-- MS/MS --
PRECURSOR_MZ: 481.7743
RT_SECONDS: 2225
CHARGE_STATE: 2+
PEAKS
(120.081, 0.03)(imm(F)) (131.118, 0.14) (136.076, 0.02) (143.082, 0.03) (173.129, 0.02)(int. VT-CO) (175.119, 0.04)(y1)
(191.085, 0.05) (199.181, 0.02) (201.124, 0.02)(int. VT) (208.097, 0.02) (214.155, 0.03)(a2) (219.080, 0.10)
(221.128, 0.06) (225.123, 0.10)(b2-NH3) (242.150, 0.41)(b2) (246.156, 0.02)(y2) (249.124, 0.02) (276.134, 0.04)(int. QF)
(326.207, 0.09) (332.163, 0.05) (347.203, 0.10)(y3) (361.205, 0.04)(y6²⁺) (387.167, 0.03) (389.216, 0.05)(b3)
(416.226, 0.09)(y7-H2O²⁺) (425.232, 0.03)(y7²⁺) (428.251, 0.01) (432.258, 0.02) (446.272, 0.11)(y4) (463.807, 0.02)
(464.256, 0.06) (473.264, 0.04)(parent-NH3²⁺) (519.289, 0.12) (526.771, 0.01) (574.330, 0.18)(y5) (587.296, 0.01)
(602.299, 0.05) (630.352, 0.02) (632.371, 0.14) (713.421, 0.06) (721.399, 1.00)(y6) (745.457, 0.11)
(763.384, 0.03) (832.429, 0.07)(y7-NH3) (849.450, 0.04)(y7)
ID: LQFQVTAR - 99%
Modifications: none; Formula: C43H71N13O12; Calculated mass: 961.5345 Da; Mass error: -0.5 ppm; Cleavages seen: 7 of 7; Precursor neutral mass: 961.534 Da

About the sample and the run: The biological source of the sample is Homo sapiens. Spectra were acquired by HCD fragmentation.